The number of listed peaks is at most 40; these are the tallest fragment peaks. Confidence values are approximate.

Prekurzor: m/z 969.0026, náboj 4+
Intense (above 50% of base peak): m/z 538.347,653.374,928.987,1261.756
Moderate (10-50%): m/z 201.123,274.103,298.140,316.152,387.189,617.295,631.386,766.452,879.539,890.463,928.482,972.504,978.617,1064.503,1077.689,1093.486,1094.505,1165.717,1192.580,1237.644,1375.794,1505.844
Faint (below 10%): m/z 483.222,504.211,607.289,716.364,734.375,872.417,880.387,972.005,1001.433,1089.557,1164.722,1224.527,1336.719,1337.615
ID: LSDAFTVVGEAEDAAHALQMIQAENPSVVLLDHLLR (prob. 90%)
Chemical formula: C170H274N46O55S; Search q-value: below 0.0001; Protein match: Two-component response regulator (Bd2139, Q6ML78); Stretches of unproven order: L1-S2, F5-V7, V8-G9, E10-A11, E12-E24, H33-R36
Fragment annotation: y4 = 538.347 | y5 = 653.374 | y6 = 766.452 | y7 = 879.539 | y8 = 978.617 | y9 = 1077.689 | y10 = 1164.722 | y11 = 1261.756 | y11^2 = 631.386 | y12 = 1375.794 | y25^3 = 928.482 | b2 = 201.123 | b3 = 316.152 | b4 = 387.189 | b7 = 734.375 | b9 = 890.463 | b3-18 = 298.140 | b6-18 = 617.295 | b7-18 = 716.364 | int. SDA = 274.103

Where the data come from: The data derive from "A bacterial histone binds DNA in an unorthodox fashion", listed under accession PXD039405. Digestion: trypsin. The fragments were produced by HCD.